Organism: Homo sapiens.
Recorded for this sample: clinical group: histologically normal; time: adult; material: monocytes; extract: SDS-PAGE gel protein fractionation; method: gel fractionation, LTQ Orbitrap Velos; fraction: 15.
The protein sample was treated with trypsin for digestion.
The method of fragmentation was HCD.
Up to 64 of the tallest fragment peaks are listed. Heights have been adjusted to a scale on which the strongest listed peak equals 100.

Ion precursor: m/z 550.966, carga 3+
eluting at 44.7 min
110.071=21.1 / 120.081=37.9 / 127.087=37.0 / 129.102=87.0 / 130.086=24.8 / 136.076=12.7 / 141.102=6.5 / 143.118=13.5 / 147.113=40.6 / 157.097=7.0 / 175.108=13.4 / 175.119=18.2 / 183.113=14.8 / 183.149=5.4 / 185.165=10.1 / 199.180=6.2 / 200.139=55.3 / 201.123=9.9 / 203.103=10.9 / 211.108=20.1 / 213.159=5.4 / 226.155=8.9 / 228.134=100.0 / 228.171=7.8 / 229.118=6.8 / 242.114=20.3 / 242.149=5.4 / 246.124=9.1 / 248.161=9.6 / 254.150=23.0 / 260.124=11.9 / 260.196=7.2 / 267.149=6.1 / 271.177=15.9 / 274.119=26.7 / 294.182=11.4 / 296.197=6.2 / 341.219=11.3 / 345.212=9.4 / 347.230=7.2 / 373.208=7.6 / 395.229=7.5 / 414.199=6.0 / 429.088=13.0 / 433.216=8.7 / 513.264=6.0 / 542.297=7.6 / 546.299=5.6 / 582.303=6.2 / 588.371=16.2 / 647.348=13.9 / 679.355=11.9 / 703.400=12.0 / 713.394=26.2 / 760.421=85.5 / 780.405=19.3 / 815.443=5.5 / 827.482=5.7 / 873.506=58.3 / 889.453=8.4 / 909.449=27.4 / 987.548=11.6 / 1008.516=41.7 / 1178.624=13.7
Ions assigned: 147.113 is y1; 294.182 is y2; 395.229 is y3; 542.297 is y4; 679.355 is y5; 780.405 is y6; 909.449 is y7; 1008.516 is y8; 1178.624 is y10; 271.177 is b2; 129.102 is y1-H2O; 130.086 is y1-NH3; 254.150 is b2-NH3; 127.087 is b2-H2O++; 228.134 is b4-H2O++; 513.264 is b5-NH3; 546.299 is b10-H2O++; 242.114 is internal-TTG-H2O; 260.124 is internal-TTG; 373.208 is internal-TTGI; 110.071 is imm H; 120.081 is imm F
First choice: [+43.0058]-VKTTGIVETHFTFK 98%
Modifications: carbamylation on the N-terminus
Theoretical neutral mass: 1649.8777 Da
Cleavages seen: 10 of 13